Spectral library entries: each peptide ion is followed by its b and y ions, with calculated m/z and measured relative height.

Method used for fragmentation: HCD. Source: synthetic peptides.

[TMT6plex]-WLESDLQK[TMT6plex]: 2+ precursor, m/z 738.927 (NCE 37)
376.2757	689	y1
416.2495	999	b1
504.3343	390	y2
529.3336	470	b2
617.4184	839	y3
658.3762	480	b3
732.4453	170	y4
745.4082	120	b4
819.4774	410	y5
860.4351	919	b5
948.5200	320	y6
973.5192	210	b6
1061.6040	400	y7
1101.5778	170	b7

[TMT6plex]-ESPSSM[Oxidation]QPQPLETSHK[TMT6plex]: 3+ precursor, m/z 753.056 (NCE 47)
257.1710	180	y2++
300.6870	50	y3++
351.2108	40	y4++
359.2128	539	b1
376.2757	889	y1
415.7321	30	y5++
446.2448	999	b2
472.2741	30	y6++
513.3347	460	y2
520.8005	40	y7++
543.2976	50	b3
600.3667	260	y3
630.3297	529	b4
701.4144	240	y4
717.3616	599	b5
830.4570	100	y5
864.3970	130	b6
943.5410	50	y6
992.4556	80	b7
1040.5938	120	y7

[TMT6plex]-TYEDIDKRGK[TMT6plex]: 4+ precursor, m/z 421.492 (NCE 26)
239.8359	190	y4+++
278.1783	40	y5+++
295.2028	20	y3++
315.8730	330	y6+++
331.2179	220	b1
354.2153	280	y7+++
359.2503	589	y4++
376.2757	70	y1
397.2295	40	y8+++
416.7637	999	y5++
433.2972	50	y2
473.3058	400	y6++
494.2812	619	b2
530.8193	949	y7++
595.3406	200	y8++
623.3238	230	b3
738.3508	370	b4
966.4617	50	b6

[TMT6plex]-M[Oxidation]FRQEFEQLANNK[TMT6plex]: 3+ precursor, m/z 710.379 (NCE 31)
302.6844	40	y3++
338.2030	30	y4++
340.6912	40	b3++
376.2757	410	y1
377.2056	40	b1
394.7450	40	y5++
404.7205	30	b4++
458.7743	30	y6++
469.2418	150	b5++
490.3187	340	y2
542.7760	50	b6++
604.3616	799	y3
607.2973	300	b7++
661.3511	10	y9++
671.3266	549	b8++
675.3987	999	y4
680.3751	160	b3
727.8686	440	b9++
763.3871	370	b10++
788.4828	300	y5
803.4310	60	y11++
820.4086	130	b11++
876.9651	210	y12++
916.5413	240	y6
937.4763	40	b5
1045.5840	60	y7
1084.5447	20	b6
1192.6523	100	y8
1213.5873	50	b7
1341.6459	50	b8
1449.7535	30	y10
1454.7300	30	b9
1525.7671	20	b10

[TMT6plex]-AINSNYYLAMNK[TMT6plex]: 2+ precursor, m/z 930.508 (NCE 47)
301.2073	999	b1
376.2757	150	y1
490.3187	90	y2
528.3343	210	b3
615.3663	100	b4
621.3591	50	y3
692.3962	50	y4
729.4092	200	b5
805.4803	20	y5
892.4726	70	b6
1055.5359	30	b7

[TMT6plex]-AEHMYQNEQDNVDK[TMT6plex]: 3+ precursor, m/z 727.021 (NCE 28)
284.1581	113	b3++
301.2073	16	b1
349.6783	242	b4++
376.2757	403	y1
430.2499	81	b2
431.2100	226	b5++
474.2534	64	y6++
491.3027	999	y2
495.2393	532	b6++
538.7747	48	y7++
552.2607	451	b7++
567.3088	306	b3
590.3711	306	y3
595.7961	32	y8++
616.7820	741	b8++
659.8254	32	y9++
680.8113	403	b9++
698.3493	306	b4
704.4140	387	y4
738.3248	451	b10++
741.3571	32	y10++
795.3463	306	b11++
819.4410	419	y5
844.8804	210	b12++
861.4127	226	b5
902.3939	32	b13++
947.4995	177	y6
989.4712	113	b6
1076.5421	81	y7
1103.5142	48	b7
1190.5851	81	y8
1232.5568	48	b8

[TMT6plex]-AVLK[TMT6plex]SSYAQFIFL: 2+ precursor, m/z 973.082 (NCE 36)
279.1703	50	y2
301.2073	50	b1
400.2757	50	b2
513.3598	30	b3
522.8445	90	b6++
604.3762	120	b7++
639.8947	240	b8++
703.9240	999	b9++
777.4583	569	b10++
834.0002	140	b11++
870.6177	20	b4
907.5345	10	b12++
1044.6818	10	b6
1207.7451	20	b7
1278.7822	30	b8
1406.8408	20	b9

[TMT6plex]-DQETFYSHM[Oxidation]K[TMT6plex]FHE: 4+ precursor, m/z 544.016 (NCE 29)
148.0604	80	y1
285.1194	220	y2
345.1971	230	b1
358.5182	30	y6+++
387.5288	40	y7+++
395.2265	20	y4++
432.1878	70	y3
441.8833	140	y8+++
468.7442	100	y5++
473.2557	759	b2
490.9061	140	y9+++
524.5887	80	y10+++
537.2736	320	y6++
580.7896	689	y7++
581.2922	450	b10+++
602.2983	859	b3
630.3150	549	b11+++
662.3213	999	y8++
676.0013	30	b12+++
703.3460	529	b4
735.8555	559	y9++
786.3793	190	y10++
789.4457	60	y4
850.4144	200	b5
850.9006	10	y11++
936.4811	20	y5
1013.4777	20	b6

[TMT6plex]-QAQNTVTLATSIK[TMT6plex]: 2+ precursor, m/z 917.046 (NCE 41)
358.2288	999	b1
376.2757	779	y1
429.2659	480	b2
489.3598	180	y2
557.3245	380	b3
576.3918	250	y3
671.3674	460	b4
677.4395	240	y4
748.4766	200	y5
772.4151	430	b5
861.5607	90	y6
871.4835	230	b6
962.6083	120	y7
972.5312	240	b7
1061.6768	50	y8
1085.6152	60	b8
1156.6523	50	b9
1162.7245	20	y9
1257.7001	20	b10